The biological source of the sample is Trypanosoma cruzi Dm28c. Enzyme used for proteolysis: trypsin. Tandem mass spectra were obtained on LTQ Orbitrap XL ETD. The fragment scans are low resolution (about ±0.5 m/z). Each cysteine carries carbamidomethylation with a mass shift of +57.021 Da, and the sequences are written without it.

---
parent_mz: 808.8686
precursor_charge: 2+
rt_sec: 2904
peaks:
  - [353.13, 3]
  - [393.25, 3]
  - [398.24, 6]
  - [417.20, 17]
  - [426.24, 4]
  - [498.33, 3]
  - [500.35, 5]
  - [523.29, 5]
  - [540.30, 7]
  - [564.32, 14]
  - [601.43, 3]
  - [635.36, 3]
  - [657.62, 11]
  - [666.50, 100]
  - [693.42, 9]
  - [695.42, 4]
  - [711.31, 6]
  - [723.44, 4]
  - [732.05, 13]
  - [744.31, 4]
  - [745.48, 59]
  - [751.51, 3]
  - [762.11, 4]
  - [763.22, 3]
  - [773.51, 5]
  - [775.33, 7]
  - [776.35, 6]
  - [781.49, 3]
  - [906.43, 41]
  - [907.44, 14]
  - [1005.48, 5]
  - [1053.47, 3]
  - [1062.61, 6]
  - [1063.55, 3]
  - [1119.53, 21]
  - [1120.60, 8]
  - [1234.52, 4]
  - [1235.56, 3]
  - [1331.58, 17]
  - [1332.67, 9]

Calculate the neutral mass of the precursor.
Multiplying (m/z − 1.00728) by 2 gives a neutral mass of 1615.723 Da.

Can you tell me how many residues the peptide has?
Residue count: 15.

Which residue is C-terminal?
Residue: arginine (R).

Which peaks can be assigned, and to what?
y3 +NQR at 417.20, y4 +F at 564.32, y5 +M at 695.42, y7 +NP at 906.43, y8 +V at 1005.48, y9 +G at 1062.61, y10 +G at 1119.53, y11 +D at 1234.52, y12 +P at 1331.58, y12(2+) at 666.50, y13(2+) +M at 732.05, b5 at 498.33, b8 +GGV at 711.31, b11 +NPM at 1053.47, y6-17 at 775.33, b8-18 at 693.42, y7+i at 907.44, y9+i at 1063.55, y10+i at 1120.60, y11+i at 1235.56, y12+i at 1332.67

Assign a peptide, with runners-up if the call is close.
- GPMPDGGVNPMFNQR: 99%